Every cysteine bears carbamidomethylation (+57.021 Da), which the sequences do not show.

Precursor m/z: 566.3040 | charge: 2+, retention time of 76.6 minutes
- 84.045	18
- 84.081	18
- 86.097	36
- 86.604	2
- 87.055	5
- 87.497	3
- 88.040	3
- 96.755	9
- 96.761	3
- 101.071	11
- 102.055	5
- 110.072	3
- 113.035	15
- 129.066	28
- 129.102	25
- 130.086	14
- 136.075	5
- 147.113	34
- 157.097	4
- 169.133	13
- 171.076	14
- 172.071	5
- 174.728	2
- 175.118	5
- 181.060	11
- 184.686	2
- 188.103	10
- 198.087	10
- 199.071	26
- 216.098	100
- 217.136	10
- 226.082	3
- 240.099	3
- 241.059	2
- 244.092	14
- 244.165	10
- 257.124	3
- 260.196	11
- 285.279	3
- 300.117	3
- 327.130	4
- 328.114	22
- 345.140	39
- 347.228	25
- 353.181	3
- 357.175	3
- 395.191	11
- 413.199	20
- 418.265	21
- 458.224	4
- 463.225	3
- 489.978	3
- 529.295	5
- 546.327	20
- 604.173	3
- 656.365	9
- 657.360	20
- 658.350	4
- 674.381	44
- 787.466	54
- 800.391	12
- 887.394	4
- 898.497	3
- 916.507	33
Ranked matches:
#1 TNELQQASLK [0.99]
Modified residues: none; Molecular formula: C47H82N14O18; Calculated monoisotopic mass: 1130.5932 Da; Share of listed intensity explained: 75%; Bond coverage: 8 of 9; Source protein: Uncharacterized protein (TRIADDRAFT_64372, B3SBY2); Protein positions: 565-574; Observed mass: 1130.593 Da; Residues whose order the peaks leave open: T1-N2
Peaks accounted for:
imm E-H2O: 84.045
imm K-NH3: 84.081
imm L/I: 86.097
imm N: 87.055
imm Q: 101.071
imm E: 102.055
y1-H2O: 129.102
y1-NH3: 130.086
y1: 147.113
a2: 188.103
b2-H2O: 198.087
b2-NH3: 199.071
b2: 216.098
int. NE-H2O: 226.082
int. NE: 244.092
int. QQ: 257.124
y2: 260.196
b3-H2O: 327.130
b3-NH3: 328.114
b3: 345.140
y3: 347.228
int. NEL: 357.175
y4: 418.265
b4: 458.224
y5-NH3: 529.295
y5: 546.327
y6-H2O: 656.365
y6-NH3: 657.360
y6: 674.381
y7: 787.466
y8-H2O: 898.497
y8: 916.507

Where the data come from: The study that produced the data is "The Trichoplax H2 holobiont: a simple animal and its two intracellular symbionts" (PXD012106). Origin (species): Trichoplax sp. H2. Sample details: material: whole animals. Digestion was done with trypsin. Fragmentation: HCD; instrument: Q Exactive.